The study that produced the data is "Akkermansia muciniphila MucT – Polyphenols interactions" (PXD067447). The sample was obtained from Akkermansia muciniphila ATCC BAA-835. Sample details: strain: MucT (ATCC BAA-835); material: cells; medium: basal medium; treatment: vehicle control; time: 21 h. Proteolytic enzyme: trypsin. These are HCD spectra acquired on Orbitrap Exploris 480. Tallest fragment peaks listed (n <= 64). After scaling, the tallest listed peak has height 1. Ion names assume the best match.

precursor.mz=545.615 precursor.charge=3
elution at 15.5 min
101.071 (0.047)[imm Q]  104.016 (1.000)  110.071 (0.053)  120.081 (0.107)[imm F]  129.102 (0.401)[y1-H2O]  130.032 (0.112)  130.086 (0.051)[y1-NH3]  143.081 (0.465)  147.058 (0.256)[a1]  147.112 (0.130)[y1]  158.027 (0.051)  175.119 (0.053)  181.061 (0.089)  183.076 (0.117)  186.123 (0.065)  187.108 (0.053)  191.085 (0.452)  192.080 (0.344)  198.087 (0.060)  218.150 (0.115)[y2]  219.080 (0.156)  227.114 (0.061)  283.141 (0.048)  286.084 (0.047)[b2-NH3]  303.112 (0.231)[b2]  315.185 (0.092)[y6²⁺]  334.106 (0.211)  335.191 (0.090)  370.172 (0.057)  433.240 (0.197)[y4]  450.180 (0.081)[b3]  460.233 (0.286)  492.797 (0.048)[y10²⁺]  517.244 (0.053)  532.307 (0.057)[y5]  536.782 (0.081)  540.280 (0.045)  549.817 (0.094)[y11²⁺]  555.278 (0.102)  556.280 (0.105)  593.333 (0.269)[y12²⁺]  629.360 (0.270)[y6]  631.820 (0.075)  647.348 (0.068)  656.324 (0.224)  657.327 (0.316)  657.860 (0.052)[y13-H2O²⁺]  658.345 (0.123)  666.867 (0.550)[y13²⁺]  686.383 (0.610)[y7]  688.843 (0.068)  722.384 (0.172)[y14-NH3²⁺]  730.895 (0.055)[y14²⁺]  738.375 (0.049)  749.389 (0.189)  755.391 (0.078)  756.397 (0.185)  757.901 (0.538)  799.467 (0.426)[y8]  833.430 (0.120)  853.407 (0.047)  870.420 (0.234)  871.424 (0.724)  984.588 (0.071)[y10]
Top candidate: C[Propionamide]QFSNGKLGPVSQAK [90%]
Formula: C70H115N21O22S
Monoisotopic mass: 1633.8246 Da
Intensity explained: 38%
Backbone bonds with an ion: 12 of 14
Protein match: alpha-L-fucosidase (Amuc_0392, B2UNB9)
Residues: 555-569
Protein's organism: Akkermansia muciniphila
Order not shown by the fragments: G6-K7, S12-Q13